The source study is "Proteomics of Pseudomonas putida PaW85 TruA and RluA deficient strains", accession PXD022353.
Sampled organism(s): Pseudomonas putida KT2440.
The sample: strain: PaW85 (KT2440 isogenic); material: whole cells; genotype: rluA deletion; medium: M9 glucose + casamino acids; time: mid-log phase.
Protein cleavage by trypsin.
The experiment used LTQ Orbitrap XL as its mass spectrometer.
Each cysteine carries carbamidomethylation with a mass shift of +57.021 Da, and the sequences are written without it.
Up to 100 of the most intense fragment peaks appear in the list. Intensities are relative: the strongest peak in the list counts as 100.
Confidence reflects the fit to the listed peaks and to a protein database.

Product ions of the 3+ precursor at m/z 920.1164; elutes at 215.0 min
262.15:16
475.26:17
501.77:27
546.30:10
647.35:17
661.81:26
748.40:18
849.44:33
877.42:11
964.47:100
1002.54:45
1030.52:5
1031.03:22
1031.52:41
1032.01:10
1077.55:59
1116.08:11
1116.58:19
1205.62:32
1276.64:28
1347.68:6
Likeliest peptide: AFSCVAQLGSFTAAAAQLDTTTANVSR - 0.90
Modified residues: only the fixed ones; Formula: C117H188N34O41S; Monoisotopic mass: 2757.3392 Da; Matched intensity: 63%; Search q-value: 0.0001; From protein: LysR family transcriptional regulator (PP_1262, Q88NF0); Organism: Pseudomonas putida; Residues the ladder does not order: A1-L8, G9-A14, N24-V25, S26-R27
Identified fragments:
262.15 y2
475.26 y4
546.30 y5
647.35 y6
748.40 y7
849.44 y8
877.42 b8
964.47 y9
1077.55 y10
1205.62 y11
1276.64 y12
1347.68 y13